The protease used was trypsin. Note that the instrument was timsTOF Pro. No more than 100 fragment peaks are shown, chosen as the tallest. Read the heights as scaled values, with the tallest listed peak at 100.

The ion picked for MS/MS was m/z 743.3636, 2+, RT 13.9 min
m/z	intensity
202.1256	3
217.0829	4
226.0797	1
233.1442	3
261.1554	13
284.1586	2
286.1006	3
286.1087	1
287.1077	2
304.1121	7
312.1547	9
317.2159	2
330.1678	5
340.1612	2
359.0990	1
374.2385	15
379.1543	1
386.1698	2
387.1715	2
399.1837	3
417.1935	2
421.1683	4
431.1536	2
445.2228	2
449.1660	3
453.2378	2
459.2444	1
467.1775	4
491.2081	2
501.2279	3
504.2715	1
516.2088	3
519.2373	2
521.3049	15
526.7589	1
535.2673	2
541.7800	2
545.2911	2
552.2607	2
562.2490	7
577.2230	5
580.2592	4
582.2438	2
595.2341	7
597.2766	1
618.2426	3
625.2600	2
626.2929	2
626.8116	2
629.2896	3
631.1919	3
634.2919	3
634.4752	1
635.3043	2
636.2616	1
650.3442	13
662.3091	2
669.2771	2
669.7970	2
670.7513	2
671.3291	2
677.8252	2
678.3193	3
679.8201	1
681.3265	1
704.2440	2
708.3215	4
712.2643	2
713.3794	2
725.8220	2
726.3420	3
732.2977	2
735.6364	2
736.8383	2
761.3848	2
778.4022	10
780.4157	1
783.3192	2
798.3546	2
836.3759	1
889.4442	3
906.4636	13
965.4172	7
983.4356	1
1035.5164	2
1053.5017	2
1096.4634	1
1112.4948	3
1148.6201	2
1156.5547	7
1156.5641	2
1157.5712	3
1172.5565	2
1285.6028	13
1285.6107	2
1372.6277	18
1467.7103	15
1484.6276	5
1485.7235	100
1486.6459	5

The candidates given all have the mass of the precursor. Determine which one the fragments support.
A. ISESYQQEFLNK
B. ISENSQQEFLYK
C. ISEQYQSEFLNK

A, namely ISESYQQEFLNK.

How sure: 99%
Matched peaks:
261.1554 y2
286.1006 internal-SES-H2O
304.1121 internal-SES
312.1547 b3-H2O
330.1678 b3
374.2385 y3
399.1837 b4-H2O
417.1935 b4
445.2228 y7-NH3++
467.1775 internal-SESY
521.3049 y4
526.7589 y8-NH3++
535.2673 y8++
552.2607 a5
562.2490 b5-H2O
580.2592 b5
634.2919 y10-H2O++
650.3442 y5
677.8252 y11-H2O++
678.3193 y11-NH3++
708.3215 b6
761.3848 y6-NH3
778.4022 y6
836.3759 b7
889.4442 y7-NH3
906.4636 y7
965.4172 b8
1112.4948 b9
1156.5641 y9
1285.6028 y10
1372.6277 y11
1485.7235 prec